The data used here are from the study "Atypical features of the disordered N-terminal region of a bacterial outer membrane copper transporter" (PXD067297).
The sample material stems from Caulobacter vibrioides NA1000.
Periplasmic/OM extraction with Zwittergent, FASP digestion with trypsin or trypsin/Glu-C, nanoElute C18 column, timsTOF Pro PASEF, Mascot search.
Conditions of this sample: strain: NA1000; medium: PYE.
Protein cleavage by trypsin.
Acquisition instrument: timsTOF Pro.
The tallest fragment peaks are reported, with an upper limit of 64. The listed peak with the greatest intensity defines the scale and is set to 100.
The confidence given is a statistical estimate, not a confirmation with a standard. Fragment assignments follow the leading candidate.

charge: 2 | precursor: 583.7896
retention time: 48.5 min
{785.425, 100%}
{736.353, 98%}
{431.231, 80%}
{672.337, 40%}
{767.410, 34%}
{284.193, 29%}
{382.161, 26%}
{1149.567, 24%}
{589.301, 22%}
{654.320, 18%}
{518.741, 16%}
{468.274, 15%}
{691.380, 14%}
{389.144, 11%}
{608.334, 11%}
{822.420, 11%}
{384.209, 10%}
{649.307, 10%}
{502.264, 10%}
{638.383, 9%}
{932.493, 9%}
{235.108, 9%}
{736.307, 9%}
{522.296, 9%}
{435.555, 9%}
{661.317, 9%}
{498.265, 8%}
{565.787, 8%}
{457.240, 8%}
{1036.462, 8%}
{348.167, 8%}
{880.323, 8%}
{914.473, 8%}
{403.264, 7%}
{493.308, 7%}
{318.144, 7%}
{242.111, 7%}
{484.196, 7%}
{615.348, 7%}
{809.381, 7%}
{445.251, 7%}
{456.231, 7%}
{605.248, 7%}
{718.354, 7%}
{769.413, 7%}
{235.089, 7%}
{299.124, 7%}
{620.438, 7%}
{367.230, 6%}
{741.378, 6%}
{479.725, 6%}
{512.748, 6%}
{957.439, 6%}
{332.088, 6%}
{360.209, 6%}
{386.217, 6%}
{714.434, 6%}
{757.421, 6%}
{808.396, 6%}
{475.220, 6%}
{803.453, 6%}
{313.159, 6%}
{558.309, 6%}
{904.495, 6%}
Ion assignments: y(2) 235.089; y(3) 382.161; y(7) 736.353; b(3) 284.193; b(4) 431.231; b(7) 672.337; b(8) 785.425; b(9) 932.493; y(7)-H2O 718.354; b(7)-H2O 654.320; b(8)-H2O 767.410; b(9)-H2O 914.473; a(9) 904.495; internal FS 235.108; internal PGS 242.111; internal PGSIF 502.264; internal PGSIFS 589.301
Match: IGIM[Oxidation]PGSIFSE (confidence 0.99)
Formula: C52H83N11O17S
Monoisotopic mass: 1165.5689 Da
Mass error: -3.7 ppm
Matched intensity: 57%
Bonds covered: 5 of 10
Protein match: Succinate--CoA ligase [ADP-forming] subunit alpha (sucD, A0A0H3C3C4)
Location: 135-145
Stretches of unproven order: I1-I3, P5-S7, S10-E11